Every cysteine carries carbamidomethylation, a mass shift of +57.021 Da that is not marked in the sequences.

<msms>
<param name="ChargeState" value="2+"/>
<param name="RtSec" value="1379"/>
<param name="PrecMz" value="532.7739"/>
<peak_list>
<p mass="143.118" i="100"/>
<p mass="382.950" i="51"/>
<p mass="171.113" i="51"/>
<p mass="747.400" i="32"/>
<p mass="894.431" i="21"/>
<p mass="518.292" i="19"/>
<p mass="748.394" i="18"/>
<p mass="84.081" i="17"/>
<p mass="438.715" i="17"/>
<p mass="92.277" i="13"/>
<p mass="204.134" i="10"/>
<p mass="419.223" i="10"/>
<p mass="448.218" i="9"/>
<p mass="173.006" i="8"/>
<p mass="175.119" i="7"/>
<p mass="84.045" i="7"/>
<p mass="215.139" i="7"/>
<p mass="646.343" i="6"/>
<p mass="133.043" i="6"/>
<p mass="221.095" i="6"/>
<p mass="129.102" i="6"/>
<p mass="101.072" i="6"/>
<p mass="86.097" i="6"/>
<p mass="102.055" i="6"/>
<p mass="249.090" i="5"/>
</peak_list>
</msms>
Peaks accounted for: 204.134 -> y2+, 419.223 -> y4+, 518.292 -> y5+, 646.343 -> y6+, 747.400 -> y7+, 894.431 -> y8+, 171.113 -> b2+, 129.102 -> y1-H2O+, 438.715 -> y8-H2O++, 143.118 -> a2+, 221.095 -> internal M[Oxidation]T-CO, 249.090 -> internal M[Oxidation]T, 84.045 -> imm(Q-NH3), 84.081 -> imm(K-NH3), 101.072 -> imm(Q)
Top candidate: AVM[Oxidation]TQVTNGK
ID confidence: 99%
PTMs: oxidation on M3
Chemical formula: C43H77N13O16S
Theoretical neutral mass: 1063.5332 Da
Precursor error: +0.0 ppm
Residues whose order the peaks leave open: A1-V2, T7-N8, G9-K10

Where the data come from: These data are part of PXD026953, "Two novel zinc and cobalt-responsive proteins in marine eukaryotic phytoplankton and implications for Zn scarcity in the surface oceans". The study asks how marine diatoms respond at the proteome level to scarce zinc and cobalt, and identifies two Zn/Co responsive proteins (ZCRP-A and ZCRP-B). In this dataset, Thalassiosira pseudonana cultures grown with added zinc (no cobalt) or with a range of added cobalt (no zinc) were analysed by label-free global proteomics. Sample details: organism: Thalassiosira pseudonana; strain: CCMP1335; material: whole cells; treatment: zinc added (no cobalt); time: log phase; medium: EDTA-buffered trace metal seawater medium. Digested with trypsin. Data were collected on Q Exactive.